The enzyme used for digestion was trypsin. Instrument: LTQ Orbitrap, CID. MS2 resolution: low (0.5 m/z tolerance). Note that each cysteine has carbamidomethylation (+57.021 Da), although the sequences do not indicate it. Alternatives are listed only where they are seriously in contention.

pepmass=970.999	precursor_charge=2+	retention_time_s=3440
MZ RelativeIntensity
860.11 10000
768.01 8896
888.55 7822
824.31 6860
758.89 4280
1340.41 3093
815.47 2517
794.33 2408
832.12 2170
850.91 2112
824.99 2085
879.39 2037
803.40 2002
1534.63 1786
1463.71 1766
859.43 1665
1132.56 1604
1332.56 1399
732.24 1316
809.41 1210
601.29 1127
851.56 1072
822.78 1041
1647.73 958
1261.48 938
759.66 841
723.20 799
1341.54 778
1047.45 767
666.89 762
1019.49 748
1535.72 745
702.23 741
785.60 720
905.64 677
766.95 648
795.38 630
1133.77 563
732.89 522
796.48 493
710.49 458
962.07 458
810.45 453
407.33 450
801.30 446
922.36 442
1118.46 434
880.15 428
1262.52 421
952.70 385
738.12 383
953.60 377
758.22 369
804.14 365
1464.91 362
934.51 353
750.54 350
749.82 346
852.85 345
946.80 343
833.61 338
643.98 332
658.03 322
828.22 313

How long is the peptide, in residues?
19 residues long.

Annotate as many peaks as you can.
860.11: b17^2; 768.01: b15^2; 888.55: b18^2; 824.31: b16^2; 758.89: b15-18^2; 1340.41: y13; 815.47: b16-18^2; 1534.63: b15; 1463.71: b14; 1132.56: b11; 1332.56: b13; 732.24: b14^2; 809.41: y8; 601.29: b6; 1647.73: b16; 1261.48: b12; 1341.54: y13 isotope; 1019.49: b10; 1535.72: b15 isotope; 962.07: precursor-18^2; 810.45: y8 isotope; 407.33: y4; 922.36: y9; 1262.52: b12 isotope

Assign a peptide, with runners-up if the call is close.
SVLEGDPHALIEAMAIAGF
P(correct): 99%
Next best: -

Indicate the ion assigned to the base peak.
m/z 860.11 is labelled b17^2, which refers to the first 17 residues (SVLEGDPHALIEAMAIA), charge 2+.

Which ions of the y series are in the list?
y4, y8, y9 and y13.

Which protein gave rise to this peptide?
NADH-quinone oxidoreductase subunit NuoF (hndC_1, A0A1F2PMM4, Acetobacterium wieringae), residues 209 to 227 (shared; other genes: 1).